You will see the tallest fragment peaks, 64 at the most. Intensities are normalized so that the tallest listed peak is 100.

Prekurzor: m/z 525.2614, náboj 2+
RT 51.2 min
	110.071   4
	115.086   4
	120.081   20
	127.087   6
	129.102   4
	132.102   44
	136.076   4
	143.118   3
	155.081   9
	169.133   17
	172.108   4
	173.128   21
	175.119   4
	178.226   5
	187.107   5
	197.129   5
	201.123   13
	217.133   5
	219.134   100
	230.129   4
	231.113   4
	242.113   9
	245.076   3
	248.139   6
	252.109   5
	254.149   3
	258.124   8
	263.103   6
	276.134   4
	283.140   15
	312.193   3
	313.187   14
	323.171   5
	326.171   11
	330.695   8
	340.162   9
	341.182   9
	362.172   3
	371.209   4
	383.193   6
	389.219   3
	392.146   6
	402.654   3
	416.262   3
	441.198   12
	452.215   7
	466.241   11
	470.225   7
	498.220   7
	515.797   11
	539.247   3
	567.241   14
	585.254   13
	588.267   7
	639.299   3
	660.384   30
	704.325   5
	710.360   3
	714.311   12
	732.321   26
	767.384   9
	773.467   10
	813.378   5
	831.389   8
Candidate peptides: {"SGPVEDFVSL": "99%"}
Intensity explained: 65% | Backbone bonds with an ion: 7 of 9 | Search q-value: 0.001 | Protein match: Basement membrane-specific heparan sulfate proteoglycan core protein (HSPG2, P98160)
Annotation: F immonium = 120.081 | GP-CO internal = 127.087 | y(1) = 132.102 | GP internal = 155.081 | PV-CO internal = 169.133 | VS internal = 187.107 | PV internal = 197.129 | y(2)-H2O = 201.123 | y(2) = 219.134 | b(3) = 242.113 | ED internal = 245.076 | GPV internal = 254.149 | DF internal = 263.103 | a(4) = 313.187 | b(4)-H2O = 323.171 | PVE internal = 326.171 | b(4) = 341.182 | DFV internal = 362.172 | GPVE internal = 383.193 | EDF internal = 392.146 | PVED internal = 441.198 | b(5)-H2O = 452.215 | b(5) = 470.225 | b(6)-H2O = 567.241 | b(6) = 585.254 | PVEDF internal = 588.267 | a(7) = 704.325 | b(7)-H2O = 714.311 | b(7) = 732.321 | b(8)-H2O = 813.378 | b(8) = 831.389

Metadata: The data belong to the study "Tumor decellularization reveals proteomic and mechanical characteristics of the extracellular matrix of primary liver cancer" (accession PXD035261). The sample was sourced from Homo sapiens. Proteolytic enzyme: trypsin. Mass spectrometer: Orbitrap Fusion Lumos. Fragmentation method: HCD.